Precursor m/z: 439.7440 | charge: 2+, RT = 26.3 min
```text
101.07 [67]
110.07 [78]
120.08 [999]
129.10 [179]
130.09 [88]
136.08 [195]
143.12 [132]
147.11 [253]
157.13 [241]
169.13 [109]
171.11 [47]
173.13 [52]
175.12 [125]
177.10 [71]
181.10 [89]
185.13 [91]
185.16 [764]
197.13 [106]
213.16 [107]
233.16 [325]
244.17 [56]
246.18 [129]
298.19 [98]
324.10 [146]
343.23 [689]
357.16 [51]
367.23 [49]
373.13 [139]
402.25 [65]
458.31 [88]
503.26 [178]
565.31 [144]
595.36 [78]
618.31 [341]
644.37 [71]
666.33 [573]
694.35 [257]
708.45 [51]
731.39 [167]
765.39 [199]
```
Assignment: LVYC(+57.02)PVK
Reliability: 0.99
Alternatives: none found
Calculated monoisotopic mass: 877.4732 Da | Precursor error: +0.3 ppm | Intensity explained: 49% | Observed mass: 877.473 Da | Order taken from the database: none
Fragment annotation: 147.11 [y1 +K] | 246.18 [y2 +V] | 343.23 [y3 +P] | 503.26 [y4 +C(+57.02)] | 666.33 [y5 +Y] | 765.39 [y6 +V] | 213.16 [b2 +LV] | 129.10 [y1-H2O] | 130.09 [y1-NH3] | 185.16 [a2] | 169.13 [internal PV-CO] | 197.13 [internal PV] | 324.10 [internal YC(+57.02)] | 357.16 [internal C(+57.02)PV] | 136.08 [imm. Y]

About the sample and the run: The sample was obtained from Actinia fragacea. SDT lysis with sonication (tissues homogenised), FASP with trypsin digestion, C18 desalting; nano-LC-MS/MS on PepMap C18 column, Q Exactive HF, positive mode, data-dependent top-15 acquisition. The sample: material: nematocysts; extract: SDT buffer protein extract, trypsin digest. Proteolysis: trypsin. MS/MS acquired on Q Exactive HF.